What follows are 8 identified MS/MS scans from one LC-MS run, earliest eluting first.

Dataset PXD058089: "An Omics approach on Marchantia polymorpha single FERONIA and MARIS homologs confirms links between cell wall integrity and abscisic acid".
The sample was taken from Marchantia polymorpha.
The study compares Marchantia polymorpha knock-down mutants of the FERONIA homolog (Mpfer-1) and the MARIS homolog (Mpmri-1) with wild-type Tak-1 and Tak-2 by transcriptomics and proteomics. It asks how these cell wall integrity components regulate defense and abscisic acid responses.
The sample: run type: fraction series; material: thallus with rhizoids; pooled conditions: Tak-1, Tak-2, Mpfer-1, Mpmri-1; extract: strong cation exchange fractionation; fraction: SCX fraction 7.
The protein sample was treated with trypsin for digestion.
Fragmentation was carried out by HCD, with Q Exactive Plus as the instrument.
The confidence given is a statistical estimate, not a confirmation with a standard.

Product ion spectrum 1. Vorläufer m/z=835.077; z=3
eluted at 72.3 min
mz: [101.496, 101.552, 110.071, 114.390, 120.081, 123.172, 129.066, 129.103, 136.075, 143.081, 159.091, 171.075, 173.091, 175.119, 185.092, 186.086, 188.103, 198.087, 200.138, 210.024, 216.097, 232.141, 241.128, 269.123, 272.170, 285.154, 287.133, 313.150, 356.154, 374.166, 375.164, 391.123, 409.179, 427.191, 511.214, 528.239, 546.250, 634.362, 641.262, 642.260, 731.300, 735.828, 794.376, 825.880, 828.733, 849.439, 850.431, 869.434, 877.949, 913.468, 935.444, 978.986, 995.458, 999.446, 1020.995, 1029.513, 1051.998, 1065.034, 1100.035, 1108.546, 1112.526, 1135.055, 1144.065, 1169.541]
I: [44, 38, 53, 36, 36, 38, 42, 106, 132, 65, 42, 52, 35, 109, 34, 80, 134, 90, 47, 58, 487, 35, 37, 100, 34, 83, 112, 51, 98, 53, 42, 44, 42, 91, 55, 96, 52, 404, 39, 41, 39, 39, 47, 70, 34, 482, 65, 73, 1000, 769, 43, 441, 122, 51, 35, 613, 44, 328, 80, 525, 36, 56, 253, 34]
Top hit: NTASATMAGPSMDGSNLIVGQARPR at M+1 (confidence 0.90)
Elemental formula: C101H172N34O36S2
Intensity explained: 81%
Backbone bonds with an ion: 11 of 24
Protein: CTLH domain-containing protein (AXG93_392s1340, A0A176WRY7)
Protein positions: 728-752
Fragment ions: AG internal 129.066 | TA internal 173.091 | y1 175.119 | PS internal 185.092 | GQ internal 186.086 | a2 188.103 | b2-H2O 198.087 | b2 216.097 | b3-H2O 269.123 | y2 272.170 | VGQ internal 285.154 | b3 287.133 | AGPS internal 313.150 | b4-H2O 356.154 | b4 374.166 | b5-H2O 427.191 | b6-H2O 528.239 | b6 546.250 | y12++ 634.362 | b8-NH3 731.300 | precursor-H2O+++ 828.733 | y16++ 849.439 | y17-NH3++ 869.434 | y17++ 877.949 | y18++ 913.468 | y19++ 978.986 | y20-NH3++ 1020.995 | y20++ 1029.513 | y21++ 1065.034 | y22-NH3++ 1100.035 | y22++ 1108.546 | y23-H2O++ 1135.055 | y23++ 1144.065

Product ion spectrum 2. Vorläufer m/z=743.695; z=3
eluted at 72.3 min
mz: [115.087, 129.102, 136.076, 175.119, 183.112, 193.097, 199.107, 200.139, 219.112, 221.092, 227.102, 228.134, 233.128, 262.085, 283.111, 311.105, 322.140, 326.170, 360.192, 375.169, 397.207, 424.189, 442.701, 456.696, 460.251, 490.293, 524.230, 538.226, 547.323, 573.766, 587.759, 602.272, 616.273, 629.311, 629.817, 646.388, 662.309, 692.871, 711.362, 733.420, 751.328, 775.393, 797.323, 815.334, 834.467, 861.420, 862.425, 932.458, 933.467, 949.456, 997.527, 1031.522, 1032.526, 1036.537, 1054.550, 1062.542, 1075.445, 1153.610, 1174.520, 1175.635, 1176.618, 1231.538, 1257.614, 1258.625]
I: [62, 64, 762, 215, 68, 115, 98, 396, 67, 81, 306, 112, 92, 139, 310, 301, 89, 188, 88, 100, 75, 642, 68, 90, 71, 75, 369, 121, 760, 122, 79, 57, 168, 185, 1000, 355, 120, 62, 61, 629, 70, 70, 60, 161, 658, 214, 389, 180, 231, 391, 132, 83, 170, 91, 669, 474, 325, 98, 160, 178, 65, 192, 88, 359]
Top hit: M(+15.99)NLTDHSPYVGYTSVGTTLR at M+1 (confidence 0.99)
Elemental formula: C96H150N26O33S
Intensity explained: 48%
Backbone bonds with an ion: 13 of 19
Protein: Phospholipase A1 (AXG93_223s1230, A0A176W5H7)
Protein positions: 478-497
Fragment ions: immonium Y 136.076 | y1 175.119 | GY-CO internal 193.097 | NL-CO internal 200.139 | GY internal 221.092 | NL internal 228.134 | b2 262.085 | GYT internal 322.140 | PYV internal 360.192 | b3 375.169 | b8++ 456.696 | y4 490.293 | b9++ 538.226 | y5 547.323 | b10++ 587.759 | b11++ 616.273 | y6 646.388 | y7 733.420 | b7-H2O 797.323 | b7 815.334 | y8 834.467 | y9 997.527 | y10-H2O 1036.537 | y10 1054.550 | b9 1075.445 | y11 1153.610 | b10 1174.520 | b11 1231.538

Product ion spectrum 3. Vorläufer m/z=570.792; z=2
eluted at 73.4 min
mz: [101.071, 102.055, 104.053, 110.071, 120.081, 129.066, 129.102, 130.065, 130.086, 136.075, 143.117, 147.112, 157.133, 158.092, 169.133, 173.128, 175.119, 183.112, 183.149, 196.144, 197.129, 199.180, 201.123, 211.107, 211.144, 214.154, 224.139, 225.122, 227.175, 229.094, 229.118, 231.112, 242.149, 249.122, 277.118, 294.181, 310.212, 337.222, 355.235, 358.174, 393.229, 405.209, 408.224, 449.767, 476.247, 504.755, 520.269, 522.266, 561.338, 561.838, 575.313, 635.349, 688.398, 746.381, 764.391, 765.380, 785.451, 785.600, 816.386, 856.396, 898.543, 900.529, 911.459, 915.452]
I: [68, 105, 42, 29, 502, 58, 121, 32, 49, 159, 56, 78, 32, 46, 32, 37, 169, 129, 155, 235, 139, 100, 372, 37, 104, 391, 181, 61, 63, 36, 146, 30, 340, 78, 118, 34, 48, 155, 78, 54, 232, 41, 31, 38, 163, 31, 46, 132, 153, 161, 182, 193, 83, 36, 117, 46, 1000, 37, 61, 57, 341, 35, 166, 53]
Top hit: EVFEINNFK at M+1 (confidence 0.99)
Elemental formula: C53H78N12O16
Intensity explained: 27%
Backbone bonds with an ion: 7 of 8
Fragment ions: a1 102.055 | immonium F 120.081 | y1-H2O 129.102 | y1-NH3 130.086 | y1 147.112 | a2 201.123 | b2-H2O 211.107 | b2 229.118 | y2 294.181 | b3-H2O 358.174 | y3 408.224 | y4 522.266 | y5 635.349 | y6-H2O 746.381 | y6 764.391 | y7 911.459

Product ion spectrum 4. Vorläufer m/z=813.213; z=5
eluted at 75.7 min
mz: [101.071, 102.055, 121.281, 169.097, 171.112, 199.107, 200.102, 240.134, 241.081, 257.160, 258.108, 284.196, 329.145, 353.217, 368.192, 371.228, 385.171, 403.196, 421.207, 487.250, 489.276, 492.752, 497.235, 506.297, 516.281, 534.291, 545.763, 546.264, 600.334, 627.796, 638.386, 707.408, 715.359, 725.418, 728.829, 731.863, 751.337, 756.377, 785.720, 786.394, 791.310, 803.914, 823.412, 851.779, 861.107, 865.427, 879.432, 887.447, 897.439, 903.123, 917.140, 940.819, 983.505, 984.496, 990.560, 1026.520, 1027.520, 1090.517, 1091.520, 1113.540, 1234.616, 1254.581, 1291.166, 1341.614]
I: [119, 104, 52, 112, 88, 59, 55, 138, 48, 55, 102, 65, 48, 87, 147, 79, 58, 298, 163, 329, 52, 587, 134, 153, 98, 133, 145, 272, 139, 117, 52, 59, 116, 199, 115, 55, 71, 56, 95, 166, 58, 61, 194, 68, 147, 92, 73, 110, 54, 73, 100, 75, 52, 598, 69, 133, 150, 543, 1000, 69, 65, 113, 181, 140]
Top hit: KPEVIASPPAPAEQHDEKDTVDILPAAQEPTADLPQDK at M+1 (confidence 0.90)
Elemental formula: C177H282N46O63
Intensity explained: 54%
Backbone bonds with an ion: 15 of 37
Protein: Uncharacterized protein (MARPO_0081s0068, A0A2R6WKH0)
Protein positions: 6415-6452
Fragment ions: immonium Q 101.071 | immonium E 102.055 | b3-H2O++ 169.097 | PT-CO internal 171.112 | PT internal 199.107 | AQ internal 200.102 | APA internal 240.134 | EQ internal 258.108 | VIA internal 284.196 | AEQ internal 329.145 | LPAA internal 353.217 | PAAQ internal 368.192 | VIAS internal 371.228 | PTAD internal 385.171 | y4 487.250 | y9++ 492.752 | PAAQE internal 497.235 | y5 600.334 | b6 638.386 | b7-H2O 707.408 | y6 715.359 | b7 725.418 | y14-H2O++ 731.863 | b22+++ 785.720 | y7 786.394 | b23+++ 823.412 | b24+++ 861.107 | y8 887.447 | b26+++ 917.140 | b27+++ 940.819 | b28+++ 983.505 | y9 984.496 | b10 990.560 | b29+++ 1026.520 | y10 1113.540 | b23++ 1234.616 | b24++ 1291.166

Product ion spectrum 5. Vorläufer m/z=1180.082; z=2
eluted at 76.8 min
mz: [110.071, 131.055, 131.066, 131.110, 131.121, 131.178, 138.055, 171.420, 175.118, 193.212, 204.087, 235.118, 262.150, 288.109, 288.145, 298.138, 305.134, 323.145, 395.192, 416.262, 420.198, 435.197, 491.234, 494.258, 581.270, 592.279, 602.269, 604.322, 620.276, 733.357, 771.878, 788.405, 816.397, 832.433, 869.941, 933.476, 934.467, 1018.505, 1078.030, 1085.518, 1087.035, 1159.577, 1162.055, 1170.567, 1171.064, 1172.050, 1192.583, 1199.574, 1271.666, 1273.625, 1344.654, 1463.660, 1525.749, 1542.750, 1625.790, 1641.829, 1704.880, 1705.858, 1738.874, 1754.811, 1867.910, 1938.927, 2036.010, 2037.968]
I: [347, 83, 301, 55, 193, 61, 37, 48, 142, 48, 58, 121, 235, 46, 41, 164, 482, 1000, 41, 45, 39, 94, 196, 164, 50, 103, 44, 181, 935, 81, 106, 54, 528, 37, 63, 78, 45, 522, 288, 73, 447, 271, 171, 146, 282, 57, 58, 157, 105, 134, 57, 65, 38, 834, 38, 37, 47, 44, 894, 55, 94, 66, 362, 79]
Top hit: GQHPAEPVPTANPETVEGMLQR at M+1 (confidence 0.99)
Elemental formula: C100H160N30O34S
Intensity explained: 84%
Backbone bonds with an ion: 16 of 21
Fragment ions: immonium H 110.071 | y1 175.118 | HP internal 235.118 | PAE internal 298.138 | b3-H2O 305.134 | b3 323.145 | PAEP internal 395.192 | y3 416.262 | b4 420.198 | HPAE internal 435.197 | b5 491.234 | PAEPV internal 494.258 | a6 592.279 | b6-H2O 602.269 | y5 604.322 | b6 620.276 | y6 733.357 | y14++ 771.878 | a8 788.405 | b8 816.397 | y7 832.433 | y16++ 869.941 | y8 933.476 | y17++ 934.467 | y19++ 1018.505 | y20-H2O++ 1078.030 | b11 1085.518 | y20++ 1087.035 | y10 1159.577 | precursor-H2O++ 1170.567 | precursor-NH3++ 1171.064 | b12 1199.574 | y11 1273.625 | y12 1344.654 | y14 1542.750 | b16 1625.790 | y15 1641.829 | y16 1738.874 | b17 1754.811 | y17 1867.910 | y18 1938.927 | y19 2036.010 | b20-H2O 2037.968

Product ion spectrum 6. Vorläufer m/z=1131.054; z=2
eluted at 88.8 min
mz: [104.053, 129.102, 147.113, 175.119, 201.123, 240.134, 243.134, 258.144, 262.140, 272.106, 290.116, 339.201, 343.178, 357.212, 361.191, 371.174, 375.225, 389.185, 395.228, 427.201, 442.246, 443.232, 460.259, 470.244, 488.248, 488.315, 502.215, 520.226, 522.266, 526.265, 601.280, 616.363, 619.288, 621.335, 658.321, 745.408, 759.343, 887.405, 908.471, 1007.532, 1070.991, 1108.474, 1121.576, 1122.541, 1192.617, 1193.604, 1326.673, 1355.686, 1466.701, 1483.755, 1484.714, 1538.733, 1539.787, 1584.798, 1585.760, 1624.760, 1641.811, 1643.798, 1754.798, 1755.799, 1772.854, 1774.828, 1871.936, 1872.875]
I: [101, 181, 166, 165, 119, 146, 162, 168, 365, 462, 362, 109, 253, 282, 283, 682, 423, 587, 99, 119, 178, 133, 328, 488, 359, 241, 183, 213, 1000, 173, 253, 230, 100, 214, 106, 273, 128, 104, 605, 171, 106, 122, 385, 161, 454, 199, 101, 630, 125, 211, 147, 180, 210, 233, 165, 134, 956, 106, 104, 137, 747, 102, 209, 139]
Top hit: MGTVVMGTQYANVYEQIIDK at M+1 (confidence 0.99)
Elemental formula: C99H158N24O32S2
Intensity explained: 71%
Backbone bonds with an ion: 17 of 19
Protein: Eukaryotic translation initiation factor 3 subunit E (AXG93_3960s1480, A0A176VI58)
Protein positions: 393-412
Fragment ions: immonium M 104.053 | y1-H2O 129.102 | y1 147.113 | TV internal 201.123 | GTV-H2O internal 240.134 | GTV internal 258.144 | y2 262.140 | b3-H2O 272.106 | b3 290.116 | y3-H2O 357.212 | a4 361.191 | b4-H2O 371.174 | y3 375.225 | b4 389.185 | a5 460.259 | b5-H2O 470.244 | b5 488.248 | y4 488.315 | b6-H2O 601.280 | y5 616.363 | b6 619.288 | y6 745.408 | b8-H2O 759.343 | b9-H2O 887.405 | y7 908.471 | y8 1007.532 | y9 1121.576 | y10 1192.617 | y11 1355.686 | y12-NH3 1466.701 | y12 1483.755 | y13 1584.798 | y14-NH3 1624.760 | y14 1641.811 | b16-H2O 1754.798 | b16-NH3 1755.799 | y15 1772.854 | y16 1871.936

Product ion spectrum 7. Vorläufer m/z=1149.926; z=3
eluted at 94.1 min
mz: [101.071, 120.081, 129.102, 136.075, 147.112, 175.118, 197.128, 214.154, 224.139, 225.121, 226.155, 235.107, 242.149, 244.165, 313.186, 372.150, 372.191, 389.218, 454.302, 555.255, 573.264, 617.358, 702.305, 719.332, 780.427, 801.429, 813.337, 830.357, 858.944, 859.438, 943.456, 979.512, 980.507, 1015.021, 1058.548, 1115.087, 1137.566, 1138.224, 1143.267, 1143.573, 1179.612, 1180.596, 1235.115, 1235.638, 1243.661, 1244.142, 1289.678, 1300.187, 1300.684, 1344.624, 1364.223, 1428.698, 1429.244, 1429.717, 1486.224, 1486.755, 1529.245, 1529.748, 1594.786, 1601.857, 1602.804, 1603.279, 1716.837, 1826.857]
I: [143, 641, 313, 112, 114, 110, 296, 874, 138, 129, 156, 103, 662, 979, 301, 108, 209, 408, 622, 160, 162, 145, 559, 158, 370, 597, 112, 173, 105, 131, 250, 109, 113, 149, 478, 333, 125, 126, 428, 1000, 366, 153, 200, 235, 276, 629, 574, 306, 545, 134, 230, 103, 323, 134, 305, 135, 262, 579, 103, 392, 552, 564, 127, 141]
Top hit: QLFSNEQLQELSAQIDPSKPSPLDYYPLPK at M+2 (confidence 0.98)
Elemental formula: C157H241N37O50
Intensity explained: 70%
Backbone bonds with an ion: 16 of 29
Fragment ions: a1 101.071 | immonium F 120.081 | y1-H2O 129.102 | immonium Y 136.075 | y1 147.112 | a2 214.154 | b2-H2O 224.139 | b2-NH3 225.121 | y2-H2O 226.155 | FS internal 235.107 | b2 242.149 | y2 244.165 | AQI internal 313.186 | NEQ internal 372.150 | b3-NH3 372.191 | b3 389.218 | y4 454.302 | b5-NH3 573.264 | y5 617.358 | b6-NH3 702.305 | b6 719.332 | y6 780.427 | y14++ 801.429 | b7-NH3 830.357 | y15++ 858.944 | y15++ isotope 859.438 | b8-NH3 943.456 | y17++ 979.512 | y19++ 1058.548 | y20++ 1115.087 | precursor-NH3+++ 1143.573 | y21++ 1179.612 | y22-NH3++ 1235.115 | y11 1289.678 | y23++ 1300.187 | y23++ isotope 1300.684 | y24++ 1364.223 | y14 1601.857 | y28++ 1602.804

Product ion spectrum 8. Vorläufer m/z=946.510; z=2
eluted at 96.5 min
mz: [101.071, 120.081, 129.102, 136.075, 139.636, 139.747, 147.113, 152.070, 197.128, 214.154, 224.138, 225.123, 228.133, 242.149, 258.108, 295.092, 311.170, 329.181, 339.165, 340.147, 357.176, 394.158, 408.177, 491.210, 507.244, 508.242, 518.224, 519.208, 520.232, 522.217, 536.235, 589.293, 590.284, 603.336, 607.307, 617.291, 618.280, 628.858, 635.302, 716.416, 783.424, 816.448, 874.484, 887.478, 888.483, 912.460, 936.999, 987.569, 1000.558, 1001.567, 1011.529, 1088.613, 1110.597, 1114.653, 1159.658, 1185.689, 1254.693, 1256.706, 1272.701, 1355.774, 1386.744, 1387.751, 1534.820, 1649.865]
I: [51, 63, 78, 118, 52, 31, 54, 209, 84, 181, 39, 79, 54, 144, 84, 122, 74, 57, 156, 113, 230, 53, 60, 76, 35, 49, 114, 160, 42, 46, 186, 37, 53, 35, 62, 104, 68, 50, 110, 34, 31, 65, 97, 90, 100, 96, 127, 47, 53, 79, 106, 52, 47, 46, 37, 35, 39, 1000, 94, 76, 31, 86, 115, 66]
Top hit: EAGVFSDALIAGQELLEK at M+2 (confidence 0.85) or anything else (confidence 0.15)
Elemental formula: C84H136N20O29
Intensity explained: 21%
Backbone bonds with an ion: 7 of 17
Protein: Glycosyltransferase family 92 protein (AXG93_4034s1070, A0A176WP82)
Protein positions: 451-468
Fragment ions: immonium Q 101.071 | immonium F 120.081 | y1-H2O 129.102 | y1 147.113 | b3 258.108 | a4 329.181 | b4-H2O 339.165 | b4 357.176 | y7 816.448 | y8 887.478 | y8 isotope 888.483 | y9 1000.558 | y9 isotope 1001.567 | y13 1386.744 | y13 isotope 1387.751